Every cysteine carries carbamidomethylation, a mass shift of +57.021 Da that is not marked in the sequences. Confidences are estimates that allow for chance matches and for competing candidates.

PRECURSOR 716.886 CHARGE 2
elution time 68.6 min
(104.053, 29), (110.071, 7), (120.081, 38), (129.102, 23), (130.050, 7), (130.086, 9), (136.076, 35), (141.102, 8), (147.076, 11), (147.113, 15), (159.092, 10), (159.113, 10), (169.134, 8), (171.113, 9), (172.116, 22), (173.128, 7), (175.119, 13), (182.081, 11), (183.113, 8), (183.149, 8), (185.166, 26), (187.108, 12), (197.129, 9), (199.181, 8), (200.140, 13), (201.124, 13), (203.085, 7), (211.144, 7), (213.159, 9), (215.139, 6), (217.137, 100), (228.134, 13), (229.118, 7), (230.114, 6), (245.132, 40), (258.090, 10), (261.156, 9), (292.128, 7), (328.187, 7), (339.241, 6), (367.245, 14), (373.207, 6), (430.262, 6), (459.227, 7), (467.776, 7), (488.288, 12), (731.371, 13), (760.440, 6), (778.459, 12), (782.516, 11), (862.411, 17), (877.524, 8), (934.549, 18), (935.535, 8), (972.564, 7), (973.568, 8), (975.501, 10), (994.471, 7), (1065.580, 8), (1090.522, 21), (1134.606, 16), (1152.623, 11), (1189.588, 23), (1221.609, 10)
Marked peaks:
| m/z | ion |
|---|---|
| 182.081 | y1+ |
| 367.245 | b3+ |
| 778.459 | b8+ |
| 877.524 | b9+ |
| 934.549 | b10+ |
| 467.776 | b10++ |
| 1065.580 | b11+ |
| 1152.623 | b12+ |
| 760.440 | b8-H2O+ |
| 430.262 | b9-H2O++ |
| 1134.606 | b12-H2O+ |
| 228.134 | internal GGL |
| 104.053 | immonium M |
| 136.076 | immonium Y |
Call: RPIPGGLSVGMSVY (prob. 99%)
Modified residues: none
Elemental formula: C64H105N17O18S
Calculated monoisotopic mass: 1431.7544 Da
Bond coverage: 7 of 13
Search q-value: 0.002
Protein's organism: Mus musculus
Measured neutral mass: 1431.757 Da
Residues whose order the peaks leave open: R1-I3, P4-S8

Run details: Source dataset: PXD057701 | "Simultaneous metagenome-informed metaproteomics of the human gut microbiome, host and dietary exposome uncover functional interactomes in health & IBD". Species in the dataset: Homo sapiens and Mus musculus. Enzyme used for proteolysis: trypsin. Which fragmentation method? HCD.